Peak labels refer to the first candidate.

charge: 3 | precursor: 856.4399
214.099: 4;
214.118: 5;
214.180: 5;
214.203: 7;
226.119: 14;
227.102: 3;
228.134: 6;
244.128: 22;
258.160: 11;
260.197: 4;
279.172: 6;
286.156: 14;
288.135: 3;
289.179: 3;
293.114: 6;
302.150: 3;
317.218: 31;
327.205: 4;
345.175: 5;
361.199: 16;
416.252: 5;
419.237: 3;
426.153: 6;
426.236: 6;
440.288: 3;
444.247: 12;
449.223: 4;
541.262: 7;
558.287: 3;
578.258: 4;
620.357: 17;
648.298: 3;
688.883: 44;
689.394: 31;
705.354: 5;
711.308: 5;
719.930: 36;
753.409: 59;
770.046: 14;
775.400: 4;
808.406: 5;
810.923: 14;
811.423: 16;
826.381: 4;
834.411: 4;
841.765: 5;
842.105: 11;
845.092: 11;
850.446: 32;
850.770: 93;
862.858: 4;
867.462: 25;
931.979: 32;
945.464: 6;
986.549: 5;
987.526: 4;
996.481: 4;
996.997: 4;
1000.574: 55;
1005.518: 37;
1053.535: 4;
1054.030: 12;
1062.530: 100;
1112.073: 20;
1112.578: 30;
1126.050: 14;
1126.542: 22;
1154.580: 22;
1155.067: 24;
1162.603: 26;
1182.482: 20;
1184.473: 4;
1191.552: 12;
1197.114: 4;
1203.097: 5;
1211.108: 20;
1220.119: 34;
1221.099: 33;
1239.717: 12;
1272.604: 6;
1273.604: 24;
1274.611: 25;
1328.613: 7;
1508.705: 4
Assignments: none
Peptide matches: unidentified

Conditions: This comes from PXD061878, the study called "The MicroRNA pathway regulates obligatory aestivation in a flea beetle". Species: Psylliodes chrysocephalus. Sample details: material: whole body, adult females (pool of 4). Protease: trypsin. Measured on Q Exactive (HCD).